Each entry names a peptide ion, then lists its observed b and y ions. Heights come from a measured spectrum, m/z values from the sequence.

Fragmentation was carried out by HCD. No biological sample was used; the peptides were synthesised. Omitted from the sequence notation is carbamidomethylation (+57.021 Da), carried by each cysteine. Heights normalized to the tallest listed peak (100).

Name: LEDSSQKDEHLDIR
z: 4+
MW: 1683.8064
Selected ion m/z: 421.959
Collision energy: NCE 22
mass      I(rel)    assignment
=============================
243.134   12        b2
258.661   1         y4++
288.203   21        y2
327.190   2         y5++
358.161   1         b3
390.507   2         b10+++
391.711   17        y6++
403.230   5         y3
414.214   4         y10+++
443.225   16        y11+++
449.225   2         y7++
452.206   4         b8++
466.544   2         b12+++
481.567   98        y12+++
513.272   4         y8++
516.314   6         y4
524.581   100       y13+++
585.257   2         b10++
620.818   2         y10++
664.334   4         y11++

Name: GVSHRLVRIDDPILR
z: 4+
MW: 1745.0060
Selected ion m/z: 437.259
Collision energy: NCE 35
mass      I(rel)    assignment
=============================
157.097   6         b2
175.119   17        y1
249.674   2         y4++
288.203   17        y2
375.224   3         b7++
401.287   5         y3
416.898   3         b11+++
455.949   2         y11+++
498.340   54        y4
501.635   8         y12+++
524.639   5         b14+++
530.646   100       y13+++
563.669   3         y14+++
567.331   4         b10++
605.369   3         y10++
613.367   4         y5
624.844   12        b11++
673.370   2         b12++
728.394   1         y6

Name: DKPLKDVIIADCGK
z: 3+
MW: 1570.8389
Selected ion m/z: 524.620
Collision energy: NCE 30
mass      I(rel)    assignment
=============================
147.113   15        y1
204.134   5         y2
244.129   16        b2
332.160   8         y6++
349.198   4         b6++
364.165   28        y3
398.732   9         b7++
438.236   7         y8++
454.266   13        b4
455.274   11        b8++
479.192   20        y4
550.229   82        y5
559.797   13        y10++
616.339   7         y11++
663.313   100       y6
664.866   44        y12++
776.397   30        y7
796.456   20        b7
875.466   7         y8
909.540   20        b8
990.492   15        y9
1118.587  7         y10

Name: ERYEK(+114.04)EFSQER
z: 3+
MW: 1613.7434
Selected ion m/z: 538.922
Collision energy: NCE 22
mass      I(rel)    assignment
=============================
175.119   4         y1
260.130   2         y4++
286.151   4         b2
304.162   6         y2
333.664   11        y5++
398.185   1         y6++
410.701   19        b5++
432.220   17        y3
449.214   2         b3
475.222   45        b6++
519.252   100       y4
548.757   43        b7++
578.257   24        b4
583.775   3         y8++
592.273   8         b8++
656.302   3         b9++
665.307   3         y9++
666.321   64        y5
720.823   3         b10++
795.363   21        y6
820.395   4         b5
949.437   6         b6

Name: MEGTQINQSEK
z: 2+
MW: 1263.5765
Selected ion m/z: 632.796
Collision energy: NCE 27
mass      I(rel)    assignment
=============================
147.113   8         y1
261.090   56        b2
276.155   4         y2
318.112   11        b3
363.187   12        y3
419.159   9         b4
423.719   3         y7++
474.243   3         y8++
491.246   7         y4
502.754   4         y9++
547.218   8         b5
567.275   8         y10++
605.289   47        y5
660.302   6         b6
718.373   39        y6
846.432   29        y7
902.404   1         b8
947.479   12        y8
989.436   2         b9
1004.501  100       y9
1118.478  2         b10
1133.543  19        y10

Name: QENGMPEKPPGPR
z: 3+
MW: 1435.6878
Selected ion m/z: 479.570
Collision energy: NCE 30
mass      I(rel)    assignment
=============================
175.119   3         y1
213.627   3         y4++
258.108   3         b2
262.153   44        y5++
326.200   9         y6++
329.193   3         y3
426.246   39        y4
439.248   75        y8++
504.768   5         y9++
523.299   100       y5
533.279   6         y10++
560.213   3         b5
590.301   11        y11++
651.394   13        y6
654.822   4         y12++
780.436   7         y7
877.489   20        y8

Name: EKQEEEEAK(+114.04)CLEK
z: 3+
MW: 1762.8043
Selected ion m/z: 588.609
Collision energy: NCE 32
mass      I(rel)    assignment
=============================
147.113   50        y1
258.145   37        b2
275.139   1         y4++
276.155   35        y2
386.203   15        b3
389.239   21        y3
396.208   12        y5++
431.726   21        y6++
451.691   1         b7++
496.247   3         y7++
515.246   10        b4
549.270   100       y4
560.769   2         y8++
608.278   17        b9++
625.290   3         y9++
644.289   12        b5
689.811   3         y10++
744.835   19        b11++
753.841   3         y11++
773.331   12        b6
791.408   53        y5
809.357   3         b12++
817.888   4         y12++
862.445   49        y6
902.374   8         b7
991.488   21        y7
1120.530  6         y8
1215.549  1         b9
1249.573  4         y9

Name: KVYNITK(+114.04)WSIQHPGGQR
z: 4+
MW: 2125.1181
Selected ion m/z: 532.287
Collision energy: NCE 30
mass      I(rel)    assignment
=============================
175.119   4         y1
228.171   3         b2
257.640   41        y5++
326.170   11        y6++
360.199   5         y3
389.200   2         y10+++
390.199   5         y7++
391.234   3         b3
417.220   15        y4
446.741   14        y8++
469.913   11        y11+++
481.277   4         b7++
490.257   73        y9++
503.595   10        y12+++
505.277   10        b4
514.273   100       y5
541.290   3         y13+++
579.304   2         y14+++
583.297   97        y10++
617.833   1         b9++
618.361   23        b5
633.659   4         y15+++
651.332   26        y6
666.682   2         y16+++
704.366   30        y11++
719.409   12        b6
754.889   19        y12++
779.391   12        y7
806.933   2         b12++
811.432   4         y13++
868.453   3         y14++
892.475   4         y8
961.547   5         b7
979.507   7         y9
1165.586  3         y10

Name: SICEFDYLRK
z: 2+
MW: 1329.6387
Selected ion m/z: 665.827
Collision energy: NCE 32
mass      I(rel)    assignment
=============================
147.113   6         y1
201.123   32        b2
303.214   12        y2
361.154   19        b3
416.298   10        y3
421.232   4         y6++
485.753   2         y7++
490.197   5         b4
565.769   89        y8++
579.361   48        y4
622.311   8         y9++
694.388   38        y5
752.292   1         b6
841.457   73        y6
970.499   52        y7
1130.530  100       y8
1184.541  2         b9

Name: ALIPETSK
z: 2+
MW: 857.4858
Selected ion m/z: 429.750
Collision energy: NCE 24
mass      I(rel)    assignment
=============================
185.128   38        b2
281.148   6         y5++
298.213   7         b3
335.193   5         y3
337.690   11        y6++
464.235   2         y4
561.288   100       y5
674.372   29        y6

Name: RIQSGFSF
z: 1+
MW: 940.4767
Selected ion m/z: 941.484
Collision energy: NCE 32
mass      I(rel)    assignment
=============================
270.192   41        b2
398.251   62        b3
542.305   41        b5
689.373   36        b6
776.405   100       b7

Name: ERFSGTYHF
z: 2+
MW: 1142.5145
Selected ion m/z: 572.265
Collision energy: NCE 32
mass      I(rel)    assignment
=============================
166.086   5         y1
286.151   3         b2
303.145   32        y2
433.219   1         b3
466.208   1         y3
489.725   21        b8++
507.743   5         y8++
577.273   1         b5
624.278   2         y5
678.321   22        b6
711.310   3         y6
841.384   100       b7
858.378   3         y7
978.443   3         b8

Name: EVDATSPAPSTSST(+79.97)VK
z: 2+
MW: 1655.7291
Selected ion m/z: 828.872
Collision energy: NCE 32
mass      I(rel)    assignment
=============================
147.113   6         y1
229.118   9         b2
246.181   4         y2
344.145   21        b3
415.182   17        b4
443.700   6         y8++
514.227   5         y4
516.230   8         b5
527.744   5         y10++
571.260   3         y11++
601.259   6         y5
603.262   4         b6
702.307   6         y6
886.392   57        y8
1054.482  100       y10
1141.514  38        y11
1242.561  18        y12
1313.599  5         y13
1428.625  5         y14